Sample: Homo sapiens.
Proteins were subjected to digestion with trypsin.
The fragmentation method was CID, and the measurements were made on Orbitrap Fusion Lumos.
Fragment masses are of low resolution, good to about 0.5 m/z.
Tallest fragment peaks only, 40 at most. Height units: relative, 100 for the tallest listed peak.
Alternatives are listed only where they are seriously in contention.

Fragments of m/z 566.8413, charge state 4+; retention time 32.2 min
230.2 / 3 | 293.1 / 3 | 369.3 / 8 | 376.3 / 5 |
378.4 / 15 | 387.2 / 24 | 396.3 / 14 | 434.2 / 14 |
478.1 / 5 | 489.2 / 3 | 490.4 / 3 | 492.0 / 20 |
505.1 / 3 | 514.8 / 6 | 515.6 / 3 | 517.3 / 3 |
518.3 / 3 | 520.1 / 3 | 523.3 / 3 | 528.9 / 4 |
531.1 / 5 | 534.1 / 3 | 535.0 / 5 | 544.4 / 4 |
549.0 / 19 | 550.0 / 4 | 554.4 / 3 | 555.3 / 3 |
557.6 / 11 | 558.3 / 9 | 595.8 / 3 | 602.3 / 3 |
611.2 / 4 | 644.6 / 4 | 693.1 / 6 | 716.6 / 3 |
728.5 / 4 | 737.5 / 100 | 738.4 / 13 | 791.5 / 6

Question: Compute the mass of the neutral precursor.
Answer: Neutral mass: 2263.336 Da; formula: (m/z − 1.00728) × 4.

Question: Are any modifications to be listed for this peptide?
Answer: Yes: a TMT 6/10/11-plex tag on K6, a TMT 6/10/11-plex tag on K10 and a TMT 6/10/11-plex tag on K16.

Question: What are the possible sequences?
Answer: TSSGTK[TMT6plex]PSVK[TMT6plex]PTSATK[TMT6plex] [0.99]

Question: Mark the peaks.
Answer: [(376.3, "y1"), (387.2, "b6-H2O(2+)"), (396.3, "b6(2+)"), (434.2, "b5"), (492.0, "y10(3+)"), (716.6, "b10(2+)"), (737.5, "y10(2+)"), (791.5, "b6")]

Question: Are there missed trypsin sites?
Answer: No missed cleavages.

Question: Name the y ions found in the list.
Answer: y1 and y10.

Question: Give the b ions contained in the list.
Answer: b5, b6 and b10.